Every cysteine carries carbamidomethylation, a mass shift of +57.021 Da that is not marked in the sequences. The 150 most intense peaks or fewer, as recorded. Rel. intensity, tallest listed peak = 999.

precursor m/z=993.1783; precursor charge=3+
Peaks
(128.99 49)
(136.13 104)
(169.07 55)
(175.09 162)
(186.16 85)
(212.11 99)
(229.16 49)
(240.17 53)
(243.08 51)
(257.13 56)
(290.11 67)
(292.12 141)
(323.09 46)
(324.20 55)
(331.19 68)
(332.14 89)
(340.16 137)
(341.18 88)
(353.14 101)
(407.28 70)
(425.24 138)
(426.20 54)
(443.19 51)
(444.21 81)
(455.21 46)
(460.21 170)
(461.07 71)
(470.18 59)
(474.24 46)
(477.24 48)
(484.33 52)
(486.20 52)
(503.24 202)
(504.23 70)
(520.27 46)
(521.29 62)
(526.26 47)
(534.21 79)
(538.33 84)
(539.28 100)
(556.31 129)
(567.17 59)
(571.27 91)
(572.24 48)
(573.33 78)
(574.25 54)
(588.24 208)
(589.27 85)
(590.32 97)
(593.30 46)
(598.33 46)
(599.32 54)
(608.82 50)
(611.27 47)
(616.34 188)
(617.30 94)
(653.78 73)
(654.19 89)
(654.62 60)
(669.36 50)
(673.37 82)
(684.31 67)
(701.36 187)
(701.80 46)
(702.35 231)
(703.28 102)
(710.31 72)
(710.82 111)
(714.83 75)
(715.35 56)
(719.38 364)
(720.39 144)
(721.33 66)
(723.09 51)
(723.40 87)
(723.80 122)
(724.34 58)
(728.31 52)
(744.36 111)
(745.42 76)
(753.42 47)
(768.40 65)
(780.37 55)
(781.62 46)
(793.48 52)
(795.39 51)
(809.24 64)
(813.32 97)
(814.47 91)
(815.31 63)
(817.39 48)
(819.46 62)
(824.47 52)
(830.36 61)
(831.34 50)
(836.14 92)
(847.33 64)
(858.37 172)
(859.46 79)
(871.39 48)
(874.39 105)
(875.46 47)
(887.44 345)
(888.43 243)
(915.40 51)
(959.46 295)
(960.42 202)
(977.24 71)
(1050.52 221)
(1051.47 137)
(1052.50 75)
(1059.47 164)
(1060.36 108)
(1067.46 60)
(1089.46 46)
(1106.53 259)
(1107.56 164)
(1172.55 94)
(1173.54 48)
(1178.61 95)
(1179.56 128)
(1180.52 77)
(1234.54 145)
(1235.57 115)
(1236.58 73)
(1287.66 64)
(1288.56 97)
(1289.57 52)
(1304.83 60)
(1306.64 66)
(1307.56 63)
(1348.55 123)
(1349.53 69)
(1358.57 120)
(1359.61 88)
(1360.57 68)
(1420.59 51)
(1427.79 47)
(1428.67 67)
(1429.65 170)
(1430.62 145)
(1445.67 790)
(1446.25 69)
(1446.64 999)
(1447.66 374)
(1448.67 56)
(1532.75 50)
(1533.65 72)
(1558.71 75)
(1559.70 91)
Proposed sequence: KLEGQYPAYQQLLPNQFTNQINVDR [0.99]
Formula: C133H205N37O41 | Calculated monoisotopic mass: 2976.5094 Da | Mass error: +1.2 ppm | Share of listed intensity explained: 44% | Bond coverage: 19 of 24 | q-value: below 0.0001 | Taxon: Trichodesmium erythraeum | Measured neutral mass: 2976.513 Da | Stretches of unproven order: K1-E3, G4-Q5, P7-A8, N22-V23
Peak labels: y12 (1445.67); b6 (719.38); b8 (887.44); y8 (959.46); y9 (1106.53); b8 M+1 (888.43); b6-NH3 (702.35); b9 (1050.52); y8 M+1 (960.42); y4 (503.24); y5 (616.34); b6-H2O or b12-H2O++ (701.36); y7 (858.37); y9 M+1 (1107.56); y1 (175.09); y10 (1234.54); b6 M+1 (720.39); b9 M+1 (1051.47); b5 (556.31); y11 (1348.55); y12++ (723.80); y10 M+1 (1235.57); y6 (744.36); b12++ (710.82); imm. Y (136.13); b6-NH3 M+1 (703.28); b3-H2O (353.14); b5-NH3 (539.28); b11-H2O (1288.56); b10 (1178.61); b20-H2O++ (1172.55); y5 M+1 (617.30); y13 M+1 (1559.70); b3++ (186.16); b5-H2O (538.33); b8++ (444.21); y13 (1558.71); y4 M+1 (504.23); y11 M+1 (1349.53); y2 (290.11); b11 (1306.64); b11 M+1 (1307.56); y5-NH3 (599.32); y4-NH3 (486.20); b13 (1532.75); y5-H2O (598.33); y9-NH3 (1089.46)

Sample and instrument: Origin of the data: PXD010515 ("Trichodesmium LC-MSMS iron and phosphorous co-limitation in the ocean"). Sample source (organism): Trichodesmium erythraeum IMS101. Conditions of this sample: strain: IMS101. Protease for the digest: trypsin. Instrument for these spectra: Orbitrap Fusion. Low-resolution MS/MS; allow 0.5 m/z on fragment masses.